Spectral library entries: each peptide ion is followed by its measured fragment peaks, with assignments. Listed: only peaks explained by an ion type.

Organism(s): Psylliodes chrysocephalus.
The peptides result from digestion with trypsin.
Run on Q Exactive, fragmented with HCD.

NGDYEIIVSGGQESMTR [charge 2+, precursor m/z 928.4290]
136.076 <23%> [Imm-Y] 172.071 <17%> [b2]
175.119 <13%> [y1] 287.099 <31%> [b3]
293.114 <14%> [int. YE] 406.198 <12%> [int. YEI]
450.162 <11%> [b4] 562.179 <15%> [b5-NH3]
579.205 <34%> [b5] 675.268 <18%> [b6-NH3]
692.289 <32%> [b6] 805.376 <11%> [b7]
808.364 <14%> [y7] 865.382 <50%> [y8]
952.415 <100%> [y9] 1051.483 <90%> [y10]
1164.567 <85%> [y11] 1277.651 <32%> [y12]
1406.693 <18%> [y13]
How sure: very high

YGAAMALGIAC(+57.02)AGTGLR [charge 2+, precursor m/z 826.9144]
136.076 <10%> [Imm-Y] 175.119 <5%> [y1]
200.103 <6%> [int. GAA] 221.092 <15%> [b2]
274.122 <8%> [b3-H2O] 292.129 <31%> [b3]
331.144 <8%> [int. GAAM] 335.171 <8%> [a4]
363.165 <19%> [b4] 402.180 <11%> [int. GIAC(+57.02)]
466.211 <5%> [a5] 494.205 <8%> [b5]
503.293 <6%> [y5] 537.249 <6%> [a6]
565.243 <12%> [b6] 574.331 <5%> [y6]
734.361 <17%> [y7] 805.398 <47%> [y8]
918.481 <19%> [y9] 975.504 <100%> [y10]
1088.588 <52%> [y11] 1159.625 <43%> [y12]
1290.666 <20%> [y13] 1361.703 <5%> [y14]
How sure: very high

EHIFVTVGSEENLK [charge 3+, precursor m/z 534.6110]
120.081 <8%> [Imm-F] 129.102 <16%> [y1-H2O]
147.113 <13%> [y1] 173.129 <16%> [int. VT-CO]
201.123 <7%> [int. VT] 249.098 <16%> [b2-H2O]
260.196 <12%> [y2] 267.109 <42%> [b2]
355.189 <15%> [b6-H2O++] 357.214 <9%> [y3-NH3]
362.180 <14%> [b3-H2O] 374.238 <10%> [y3]
379.687 <12%> [y7-H2O++] 380.193 <54%> [b3]
503.283 <24%> [y4] 509.249 <10%> [b4-H2O]
527.261 <35%> [b4] 598.333 <5%> [a5]
626.328 <35%> [b5] 632.330 <17%> [y5]
709.367 <49%> [b6-H2O] 719.360 <24%> [y6]
727.377 <27%> [b6] 758.368 <18%> [y7-H2O]
776.377 <100%> [y7] 875.443 <15%> [y8]
970.498 <13%> [b9]
How sure: very high

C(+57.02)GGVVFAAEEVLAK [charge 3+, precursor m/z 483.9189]
102.055 <7%> [Imm-E] 120.081 <100%> [Imm-F]
129.102 <11%> [y1-H2O] 130.086 <6%> [y1-NH3]
147.113 <13%> [y1] 173.092 <8%> [int. AE-CO]
201.087 <10%> [int. AE] 201.123 <11%> [y2-NH3]
218.150 <17%> [y2] 275.080 <18%> [b3]
313.187 <6%> [int. GGVV] 330.129 <8%> [int. AEE]
331.234 <16%> [y3] 346.155 <19%> [a4]
358.161 <7%> [int. EEV] 374.149 <35%> [b4]
429.198 <6%> [int. AEEV] 430.302 <9%> [y4]
473.217 <28%> [b5] 559.346 <17%> [y5]
592.291 <20%> [a6] 620.286 <15%> [b6]
688.387 <22%> [y6] 691.321 <6%> [b7]
759.425 <23%> [y7] 830.461 <12%> [y8]
How sure: very high

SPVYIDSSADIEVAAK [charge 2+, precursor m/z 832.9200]
129.102 <36%> [y1-H2O] 136.076 <22%> [Imm-Y]
147.113 <23%> [y1] 157.097 <42%> [a2]
169.133 <14%> [int. PV-CO] 185.092 <52%> [b2]
197.128 <15%> [int. PV] 201.123 <12%> [y2-NH3]
263.139 <12%> [int. VY] 266.151 <20%> [b3-H2O]
284.160 <100%> [b3] 289.187 <23%> [y3]
360.190 <15%> [int. PVY] 388.257 <19%> [y4]
419.229 <34%> [a4] 447.223 <71%> [b4]
517.299 <19%> [y5] 560.310 <12%> [b5]
630.375 <15%> [y6] 675.333 <15%> [b6]
816.439 <22%> [y8] 903.469 <13%> [y9]
990.503 <36%> [y10] 1105.537 <76%> [y11]
1218.622 <56%> [y12] 1381.685 <56%> [y13]
How sure: very high